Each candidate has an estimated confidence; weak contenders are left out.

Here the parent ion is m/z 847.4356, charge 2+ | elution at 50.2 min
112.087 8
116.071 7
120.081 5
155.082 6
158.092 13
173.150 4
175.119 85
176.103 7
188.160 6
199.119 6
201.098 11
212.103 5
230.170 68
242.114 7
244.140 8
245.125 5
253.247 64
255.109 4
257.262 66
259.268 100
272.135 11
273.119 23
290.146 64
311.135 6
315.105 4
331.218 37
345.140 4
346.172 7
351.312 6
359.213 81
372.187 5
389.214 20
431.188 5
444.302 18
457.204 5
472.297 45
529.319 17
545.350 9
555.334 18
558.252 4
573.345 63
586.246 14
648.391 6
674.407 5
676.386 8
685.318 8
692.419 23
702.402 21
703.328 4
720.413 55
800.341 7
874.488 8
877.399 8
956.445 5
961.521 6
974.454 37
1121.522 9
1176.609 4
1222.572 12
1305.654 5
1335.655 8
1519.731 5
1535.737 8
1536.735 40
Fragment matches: 112.087 [imm(R-17)]; 120.081 [imm(F)]; 155.082 [internal-PG]; 158.092 [y1-17]; 175.119 [y1]; 230.170 [cleaved tag]; 242.114 [internal-PGS]; 272.135 [y2-18]; 273.119 [y2-17]; 290.146 [y2]; 331.218 [a1]; 345.140 [internal-SQE]; 359.213 [b1]; 372.187 [y3-17]; 389.214 [y3]; 444.302 [a2]; 457.204 [internal-PGSSQ]; 472.297 [b2]; 545.350 [a3]; 555.334 [b3-18]; 573.345 [b3]; 586.246 [internal-PGSSQE]; 692.419 [a4]; 702.402 [b4-18]; 720.413 [b4]; 874.488 [b6]; 877.399 [y8]; 956.445 [y9-18]; 961.521 [b7]; 974.454 [y9]; 1121.522 [y10]; 1176.609 [b9]; 1222.572 [y11]; 1305.654 [b10]; 1335.655 [y12]
Interpretation: (+229.16)-ELTFPGSSQEVN(+0.98)R (very strong, 99%)
Modifications: a TMT 6/10/11-plex tag on the N-terminus and deamidation on N12
Mass error: +2.6 ppm
Matched intensity: 65%
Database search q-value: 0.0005
Observed mass: 1692.857 Da

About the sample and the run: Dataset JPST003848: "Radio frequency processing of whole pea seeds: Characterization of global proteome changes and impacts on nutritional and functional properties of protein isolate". The biological material was derived from Lathyrus oleraceus subsp. oleraceus. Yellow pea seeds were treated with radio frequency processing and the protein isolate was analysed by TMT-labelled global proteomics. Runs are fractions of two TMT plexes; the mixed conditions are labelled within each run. Sample conditions: material: seed protein isolate. The proteins underwent trypsin digestion. MS instrument: Q Exactive.